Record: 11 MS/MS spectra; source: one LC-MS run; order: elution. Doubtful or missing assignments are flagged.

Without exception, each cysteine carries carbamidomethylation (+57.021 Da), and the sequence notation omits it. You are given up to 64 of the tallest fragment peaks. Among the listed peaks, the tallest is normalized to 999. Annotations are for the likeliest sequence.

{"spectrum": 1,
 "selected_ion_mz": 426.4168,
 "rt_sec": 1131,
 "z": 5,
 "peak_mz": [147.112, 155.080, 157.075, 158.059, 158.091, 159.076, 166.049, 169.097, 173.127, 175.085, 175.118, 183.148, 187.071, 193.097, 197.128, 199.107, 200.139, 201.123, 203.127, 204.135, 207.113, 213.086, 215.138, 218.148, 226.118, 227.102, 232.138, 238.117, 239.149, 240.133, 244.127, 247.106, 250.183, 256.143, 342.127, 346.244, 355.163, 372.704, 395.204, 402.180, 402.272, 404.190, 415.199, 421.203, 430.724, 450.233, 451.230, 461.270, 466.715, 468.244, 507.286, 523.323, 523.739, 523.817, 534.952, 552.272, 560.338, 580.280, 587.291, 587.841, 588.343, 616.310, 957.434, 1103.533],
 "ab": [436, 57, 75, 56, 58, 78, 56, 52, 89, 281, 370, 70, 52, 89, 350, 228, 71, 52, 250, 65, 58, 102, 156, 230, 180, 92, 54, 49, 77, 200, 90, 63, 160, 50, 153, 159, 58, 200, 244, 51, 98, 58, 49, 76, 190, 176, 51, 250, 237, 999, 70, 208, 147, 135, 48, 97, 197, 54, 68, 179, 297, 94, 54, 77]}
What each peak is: nothing assigned
Sequence: not identified

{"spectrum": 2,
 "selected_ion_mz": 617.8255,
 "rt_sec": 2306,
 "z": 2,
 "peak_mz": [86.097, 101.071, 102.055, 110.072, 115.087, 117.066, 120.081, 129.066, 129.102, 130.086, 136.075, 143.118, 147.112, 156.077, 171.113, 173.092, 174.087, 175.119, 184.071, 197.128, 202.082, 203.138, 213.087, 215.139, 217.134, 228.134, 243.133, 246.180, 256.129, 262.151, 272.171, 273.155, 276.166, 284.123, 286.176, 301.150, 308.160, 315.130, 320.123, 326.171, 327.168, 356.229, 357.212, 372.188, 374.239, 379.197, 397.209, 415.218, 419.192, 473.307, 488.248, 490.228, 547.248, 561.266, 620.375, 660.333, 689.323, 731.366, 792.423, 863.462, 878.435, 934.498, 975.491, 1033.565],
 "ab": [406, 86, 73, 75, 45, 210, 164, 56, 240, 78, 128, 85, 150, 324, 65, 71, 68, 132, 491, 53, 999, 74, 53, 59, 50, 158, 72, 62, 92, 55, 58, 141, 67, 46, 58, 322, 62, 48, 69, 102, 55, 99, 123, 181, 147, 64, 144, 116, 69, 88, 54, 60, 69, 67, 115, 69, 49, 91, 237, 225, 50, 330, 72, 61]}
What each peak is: y1 +K 147.112, y7 792.423, y8 +A 863.462, b2 +QV 228.134, b4 +GS 372.188, y1-18 129.102, y1-17 130.086, a1 101.071, Imm-L/I 86.097, Imm-E 102.055
Sequence: QVGSASLKMEGK [55%]

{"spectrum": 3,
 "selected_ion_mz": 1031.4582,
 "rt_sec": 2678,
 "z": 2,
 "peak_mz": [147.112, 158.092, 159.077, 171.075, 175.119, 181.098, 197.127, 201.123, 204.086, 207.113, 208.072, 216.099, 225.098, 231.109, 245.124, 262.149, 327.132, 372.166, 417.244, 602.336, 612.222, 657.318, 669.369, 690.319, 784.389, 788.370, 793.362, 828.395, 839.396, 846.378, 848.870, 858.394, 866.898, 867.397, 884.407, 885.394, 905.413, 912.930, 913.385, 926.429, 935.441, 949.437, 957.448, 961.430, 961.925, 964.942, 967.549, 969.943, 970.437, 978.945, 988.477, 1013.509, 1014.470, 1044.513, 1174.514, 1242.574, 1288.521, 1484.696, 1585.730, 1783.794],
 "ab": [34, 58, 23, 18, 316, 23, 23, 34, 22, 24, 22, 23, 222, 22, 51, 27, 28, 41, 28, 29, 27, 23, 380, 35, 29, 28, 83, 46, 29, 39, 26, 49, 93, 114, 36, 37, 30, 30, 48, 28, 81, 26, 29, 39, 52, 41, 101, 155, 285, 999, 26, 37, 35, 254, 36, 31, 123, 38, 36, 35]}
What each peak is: nothing assigned
Sequence: not identified

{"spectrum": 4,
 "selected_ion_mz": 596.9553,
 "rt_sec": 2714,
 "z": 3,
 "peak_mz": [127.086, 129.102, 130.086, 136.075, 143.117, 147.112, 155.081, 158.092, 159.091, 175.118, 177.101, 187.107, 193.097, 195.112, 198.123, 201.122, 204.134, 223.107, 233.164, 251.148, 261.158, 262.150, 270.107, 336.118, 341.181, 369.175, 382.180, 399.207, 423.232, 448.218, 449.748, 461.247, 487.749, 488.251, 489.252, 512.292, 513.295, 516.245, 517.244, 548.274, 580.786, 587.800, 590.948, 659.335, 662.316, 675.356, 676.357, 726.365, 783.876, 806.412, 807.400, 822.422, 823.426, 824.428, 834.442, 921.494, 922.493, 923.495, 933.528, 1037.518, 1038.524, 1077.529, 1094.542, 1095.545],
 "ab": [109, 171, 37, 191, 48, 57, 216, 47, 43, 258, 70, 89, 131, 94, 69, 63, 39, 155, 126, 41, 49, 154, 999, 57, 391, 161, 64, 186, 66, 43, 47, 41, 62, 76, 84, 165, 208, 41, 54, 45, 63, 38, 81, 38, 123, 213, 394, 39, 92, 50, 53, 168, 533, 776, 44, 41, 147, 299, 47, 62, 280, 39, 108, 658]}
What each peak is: nothing assigned
Sequence: unknown

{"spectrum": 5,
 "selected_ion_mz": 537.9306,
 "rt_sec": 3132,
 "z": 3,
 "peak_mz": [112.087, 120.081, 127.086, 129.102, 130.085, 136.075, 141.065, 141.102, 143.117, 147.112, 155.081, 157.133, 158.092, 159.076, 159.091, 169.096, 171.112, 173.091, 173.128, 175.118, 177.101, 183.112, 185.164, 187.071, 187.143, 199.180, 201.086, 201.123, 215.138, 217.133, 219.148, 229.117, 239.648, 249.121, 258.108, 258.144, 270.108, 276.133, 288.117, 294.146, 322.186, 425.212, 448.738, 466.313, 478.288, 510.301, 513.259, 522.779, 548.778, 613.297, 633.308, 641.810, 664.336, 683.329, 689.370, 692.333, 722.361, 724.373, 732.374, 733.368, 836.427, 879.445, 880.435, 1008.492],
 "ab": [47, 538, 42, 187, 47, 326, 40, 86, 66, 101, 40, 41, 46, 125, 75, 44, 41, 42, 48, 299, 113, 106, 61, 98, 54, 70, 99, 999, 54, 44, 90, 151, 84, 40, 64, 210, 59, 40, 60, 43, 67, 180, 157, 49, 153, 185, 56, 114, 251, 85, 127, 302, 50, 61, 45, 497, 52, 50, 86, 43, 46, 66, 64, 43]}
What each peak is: nothing assigned
Sequence: none found

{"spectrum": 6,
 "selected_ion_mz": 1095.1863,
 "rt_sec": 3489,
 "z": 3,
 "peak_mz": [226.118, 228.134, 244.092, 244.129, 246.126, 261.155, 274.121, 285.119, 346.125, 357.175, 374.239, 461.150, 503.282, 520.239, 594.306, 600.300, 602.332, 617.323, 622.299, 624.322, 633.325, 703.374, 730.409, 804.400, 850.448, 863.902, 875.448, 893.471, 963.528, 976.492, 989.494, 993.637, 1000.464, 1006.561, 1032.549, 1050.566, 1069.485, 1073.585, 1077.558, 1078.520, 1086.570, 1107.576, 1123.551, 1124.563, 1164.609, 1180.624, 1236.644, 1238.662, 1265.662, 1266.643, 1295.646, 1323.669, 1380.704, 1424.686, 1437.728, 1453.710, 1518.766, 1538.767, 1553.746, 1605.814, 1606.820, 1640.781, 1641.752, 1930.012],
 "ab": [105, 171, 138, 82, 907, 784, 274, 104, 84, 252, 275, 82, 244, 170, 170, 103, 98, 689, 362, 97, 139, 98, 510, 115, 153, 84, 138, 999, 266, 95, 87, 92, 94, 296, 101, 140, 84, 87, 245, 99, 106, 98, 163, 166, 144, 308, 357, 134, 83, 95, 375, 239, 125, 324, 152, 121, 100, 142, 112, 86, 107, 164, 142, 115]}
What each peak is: nothing assigned
Sequence: unknown

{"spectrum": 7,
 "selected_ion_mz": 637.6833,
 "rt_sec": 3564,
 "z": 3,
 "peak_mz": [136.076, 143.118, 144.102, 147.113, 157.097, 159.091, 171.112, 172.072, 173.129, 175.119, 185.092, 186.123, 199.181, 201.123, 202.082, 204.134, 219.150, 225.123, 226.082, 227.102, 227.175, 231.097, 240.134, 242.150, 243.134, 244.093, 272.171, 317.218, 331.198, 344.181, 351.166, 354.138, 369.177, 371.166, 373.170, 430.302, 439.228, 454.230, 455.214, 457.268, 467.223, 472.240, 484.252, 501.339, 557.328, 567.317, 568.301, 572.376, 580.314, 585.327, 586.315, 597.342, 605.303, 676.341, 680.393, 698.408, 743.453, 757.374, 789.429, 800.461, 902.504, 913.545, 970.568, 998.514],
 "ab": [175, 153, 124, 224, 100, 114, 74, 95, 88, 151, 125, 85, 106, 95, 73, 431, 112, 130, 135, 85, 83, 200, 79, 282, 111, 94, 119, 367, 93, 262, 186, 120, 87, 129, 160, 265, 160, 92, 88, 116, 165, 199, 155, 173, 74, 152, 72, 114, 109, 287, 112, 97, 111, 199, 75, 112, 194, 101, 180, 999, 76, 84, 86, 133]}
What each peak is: nothing assigned
Sequence: not identified

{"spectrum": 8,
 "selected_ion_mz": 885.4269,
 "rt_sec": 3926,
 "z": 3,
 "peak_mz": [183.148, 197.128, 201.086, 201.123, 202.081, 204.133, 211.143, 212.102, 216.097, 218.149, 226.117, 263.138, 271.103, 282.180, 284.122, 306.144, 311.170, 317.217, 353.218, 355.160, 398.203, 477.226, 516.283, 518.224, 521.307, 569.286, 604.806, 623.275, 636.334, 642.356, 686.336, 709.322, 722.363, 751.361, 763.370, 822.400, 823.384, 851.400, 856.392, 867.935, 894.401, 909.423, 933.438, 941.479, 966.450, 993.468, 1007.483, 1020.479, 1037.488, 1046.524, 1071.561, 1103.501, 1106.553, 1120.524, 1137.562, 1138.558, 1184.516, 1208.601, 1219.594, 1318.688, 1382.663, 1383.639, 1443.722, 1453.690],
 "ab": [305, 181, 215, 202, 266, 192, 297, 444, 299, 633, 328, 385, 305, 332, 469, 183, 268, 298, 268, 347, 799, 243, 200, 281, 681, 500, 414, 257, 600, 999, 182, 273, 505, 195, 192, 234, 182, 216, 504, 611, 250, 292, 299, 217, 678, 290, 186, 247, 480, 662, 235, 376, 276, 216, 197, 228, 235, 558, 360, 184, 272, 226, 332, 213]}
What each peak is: y2 +AK 218.149, y11^2 686.336, y14^2 +YIS 867.935, y15^2 +F 941.479, y17^2 +SA 1020.479, y21^2 1208.601, b16^2 894.401, y2-17 201.123
Sequence: HTTFAGSAFYISPEMFQRTYTAK [35%]

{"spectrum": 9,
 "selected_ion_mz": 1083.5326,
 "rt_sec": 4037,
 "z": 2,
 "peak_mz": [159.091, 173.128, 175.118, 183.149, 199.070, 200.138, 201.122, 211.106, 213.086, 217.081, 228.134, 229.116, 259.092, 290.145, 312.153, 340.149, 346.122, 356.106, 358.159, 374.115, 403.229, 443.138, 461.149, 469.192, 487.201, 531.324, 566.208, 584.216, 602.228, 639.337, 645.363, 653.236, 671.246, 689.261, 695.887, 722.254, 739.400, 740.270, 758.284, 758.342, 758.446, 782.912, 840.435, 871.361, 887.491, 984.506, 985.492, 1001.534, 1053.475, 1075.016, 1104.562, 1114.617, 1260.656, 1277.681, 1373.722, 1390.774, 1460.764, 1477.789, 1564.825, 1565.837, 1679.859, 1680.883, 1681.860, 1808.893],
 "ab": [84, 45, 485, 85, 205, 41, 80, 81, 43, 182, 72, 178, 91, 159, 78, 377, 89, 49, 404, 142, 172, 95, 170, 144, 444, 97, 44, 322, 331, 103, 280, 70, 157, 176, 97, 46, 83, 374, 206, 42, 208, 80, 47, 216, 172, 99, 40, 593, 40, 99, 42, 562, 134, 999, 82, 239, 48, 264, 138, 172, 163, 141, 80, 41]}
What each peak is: nothing assigned
Sequence: none found

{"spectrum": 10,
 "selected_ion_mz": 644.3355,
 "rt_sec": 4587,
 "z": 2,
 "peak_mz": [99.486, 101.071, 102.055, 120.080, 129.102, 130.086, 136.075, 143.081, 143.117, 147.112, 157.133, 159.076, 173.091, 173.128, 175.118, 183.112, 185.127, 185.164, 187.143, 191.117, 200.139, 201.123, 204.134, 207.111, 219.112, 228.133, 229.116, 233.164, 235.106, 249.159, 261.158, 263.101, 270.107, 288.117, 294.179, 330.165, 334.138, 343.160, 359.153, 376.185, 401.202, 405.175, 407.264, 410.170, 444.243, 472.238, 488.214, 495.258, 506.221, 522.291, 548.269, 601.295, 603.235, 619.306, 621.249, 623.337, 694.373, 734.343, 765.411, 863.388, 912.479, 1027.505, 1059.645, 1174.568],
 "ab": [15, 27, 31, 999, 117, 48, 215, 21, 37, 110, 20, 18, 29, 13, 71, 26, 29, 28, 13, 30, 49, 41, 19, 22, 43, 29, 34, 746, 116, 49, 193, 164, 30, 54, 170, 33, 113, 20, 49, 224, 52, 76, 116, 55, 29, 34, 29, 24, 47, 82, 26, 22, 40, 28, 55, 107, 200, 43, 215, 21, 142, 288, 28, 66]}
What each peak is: nothing assigned
Sequence: no confident match

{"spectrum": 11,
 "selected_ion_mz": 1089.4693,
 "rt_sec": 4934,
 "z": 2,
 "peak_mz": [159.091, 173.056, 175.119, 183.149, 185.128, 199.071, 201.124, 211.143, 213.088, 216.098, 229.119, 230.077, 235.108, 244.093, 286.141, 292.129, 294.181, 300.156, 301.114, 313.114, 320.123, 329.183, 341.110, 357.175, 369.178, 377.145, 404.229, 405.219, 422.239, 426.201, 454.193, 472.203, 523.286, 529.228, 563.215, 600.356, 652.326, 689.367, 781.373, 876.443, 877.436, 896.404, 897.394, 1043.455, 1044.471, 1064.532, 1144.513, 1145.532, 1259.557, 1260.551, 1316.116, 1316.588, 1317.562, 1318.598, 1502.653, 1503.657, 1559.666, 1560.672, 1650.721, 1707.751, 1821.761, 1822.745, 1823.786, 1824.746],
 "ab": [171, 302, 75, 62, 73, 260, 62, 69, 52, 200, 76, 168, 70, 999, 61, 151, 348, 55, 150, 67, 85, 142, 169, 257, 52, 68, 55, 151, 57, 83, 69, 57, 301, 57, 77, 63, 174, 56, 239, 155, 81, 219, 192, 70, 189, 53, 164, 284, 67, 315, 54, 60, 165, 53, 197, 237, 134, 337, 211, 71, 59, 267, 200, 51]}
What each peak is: nothing assigned
Sequence: not identified

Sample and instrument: The biological source of the sample is Phaeodactylum tricornutum. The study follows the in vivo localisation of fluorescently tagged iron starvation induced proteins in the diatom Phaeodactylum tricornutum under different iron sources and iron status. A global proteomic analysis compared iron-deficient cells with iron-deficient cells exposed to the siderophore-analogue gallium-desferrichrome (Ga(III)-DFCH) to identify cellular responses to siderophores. Recorded for this sample: material: cells. Protein digestion was performed with trypsin. Which instrument? Q Exactive Plus.